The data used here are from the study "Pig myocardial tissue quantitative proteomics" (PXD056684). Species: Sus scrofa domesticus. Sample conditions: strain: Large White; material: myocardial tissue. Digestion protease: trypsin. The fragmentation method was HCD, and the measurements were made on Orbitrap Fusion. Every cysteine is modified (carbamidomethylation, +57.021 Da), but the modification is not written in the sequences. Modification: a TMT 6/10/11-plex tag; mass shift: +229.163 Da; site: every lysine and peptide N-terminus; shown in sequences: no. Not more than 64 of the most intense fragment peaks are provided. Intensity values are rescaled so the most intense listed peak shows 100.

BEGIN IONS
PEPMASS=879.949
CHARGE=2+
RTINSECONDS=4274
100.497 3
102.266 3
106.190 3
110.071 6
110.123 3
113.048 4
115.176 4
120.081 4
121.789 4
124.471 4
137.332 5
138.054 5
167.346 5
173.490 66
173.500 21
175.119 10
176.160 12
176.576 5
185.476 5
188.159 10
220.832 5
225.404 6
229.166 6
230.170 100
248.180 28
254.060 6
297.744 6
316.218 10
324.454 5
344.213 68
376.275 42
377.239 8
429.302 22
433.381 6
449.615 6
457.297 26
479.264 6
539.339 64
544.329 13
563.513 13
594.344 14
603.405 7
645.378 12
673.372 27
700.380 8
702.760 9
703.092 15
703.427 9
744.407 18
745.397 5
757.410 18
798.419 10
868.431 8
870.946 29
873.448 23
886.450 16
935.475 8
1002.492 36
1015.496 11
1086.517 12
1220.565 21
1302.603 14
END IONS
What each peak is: 376.275 is y(1)+, 539.339 is y(2)+, 757.410 is y(3)+, 886.450 is y(4)+, 1015.496 is y(5)+, 1302.603 is y(8)+, 344.213 is b(1)+, 457.297 is b(2)+, 544.329 is b(3)+, 673.372 is b(4)+, 744.407 is b(5)+, 873.448 is b(6)+, 1002.492 is b(7)+, 1220.565 is b(8)+, 868.431 is y(4)-H2O+, 316.218 is a(1)+, 429.302 is a(2)+, 645.378 is a(4)+, 870.946 is precursor-H2O++, 230.170 is tag ion
Suggested sequence: NISEAEEW[Dioxidation]YK (very likely, 90%)
Modifications: dioxidation on W8; Monoisotopic mass: 1757.8878 Da; Share of listed intensity explained: 60%; Cleavages seen: 9 of 9